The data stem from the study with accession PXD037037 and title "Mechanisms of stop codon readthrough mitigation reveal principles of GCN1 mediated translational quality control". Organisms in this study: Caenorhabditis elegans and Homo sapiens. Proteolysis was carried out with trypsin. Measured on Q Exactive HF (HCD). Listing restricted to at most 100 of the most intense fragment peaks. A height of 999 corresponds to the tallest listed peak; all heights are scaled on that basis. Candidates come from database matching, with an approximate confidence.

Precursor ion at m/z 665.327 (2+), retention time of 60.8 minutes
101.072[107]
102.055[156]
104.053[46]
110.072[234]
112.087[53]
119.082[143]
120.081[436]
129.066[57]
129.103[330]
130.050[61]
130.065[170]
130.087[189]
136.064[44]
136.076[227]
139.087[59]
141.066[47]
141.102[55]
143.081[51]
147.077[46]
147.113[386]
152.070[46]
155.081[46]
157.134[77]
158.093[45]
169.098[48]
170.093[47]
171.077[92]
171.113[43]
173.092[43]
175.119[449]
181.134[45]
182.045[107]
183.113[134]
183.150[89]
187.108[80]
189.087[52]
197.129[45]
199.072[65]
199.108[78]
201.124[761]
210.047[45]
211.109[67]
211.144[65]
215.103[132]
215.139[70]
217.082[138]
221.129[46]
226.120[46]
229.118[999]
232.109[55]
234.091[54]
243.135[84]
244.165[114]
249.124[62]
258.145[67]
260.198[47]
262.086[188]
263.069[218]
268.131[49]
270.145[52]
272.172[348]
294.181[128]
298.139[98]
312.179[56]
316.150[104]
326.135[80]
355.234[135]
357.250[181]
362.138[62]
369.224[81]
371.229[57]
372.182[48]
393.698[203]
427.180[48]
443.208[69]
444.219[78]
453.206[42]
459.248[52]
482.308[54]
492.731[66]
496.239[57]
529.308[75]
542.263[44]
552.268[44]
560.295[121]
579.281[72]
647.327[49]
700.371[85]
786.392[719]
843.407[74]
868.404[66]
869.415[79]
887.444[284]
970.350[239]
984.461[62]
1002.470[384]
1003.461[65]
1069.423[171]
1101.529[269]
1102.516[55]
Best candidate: VEVDTPETFHR [99%]
Formula: C58H88N16O20
Matched intensity: 50%
Backbone bonds with an ion: 8 of 10
Protein match: DUF1080 domain-containing protein (pqn-52, G4SL51)
Position in protein: 207-217
Fragment annotation: 175.119 -> y1; 312.179 -> y2; 459.248 -> y3; 560.295 -> y4; 786.392 -> y6; 393.698 -> y6^2; 887.444 -> y7; 444.219 -> y7^2; 1002.470 -> y8; 1101.529 -> y9; 229.118 -> b2; 158.093 -> y1-NH3; 984.461 -> y8-H2O; 492.731 -> y8-H2O^2; 542.263 -> y9-H2O^2; 211.109 -> b2-H2O; 201.124 -> a2; 171.113 -> int(TP-CO); 187.108 -> int(VD-CO); 189.087 -> int(DT-CO); 199.072 -> int(DT-H2O); 199.108 -> int(TP); 215.103 -> int(VD); 217.082 -> int(DT); 221.129 -> int(TF-CO); 249.124 -> int(TF); 298.139 -> int(VDT-H2O); 316.150 -> int(VDT); 102.055 -> immonium E; 110.072 -> immonium H; 112.087 -> immonium R-NH3; 120.081 -> immonium F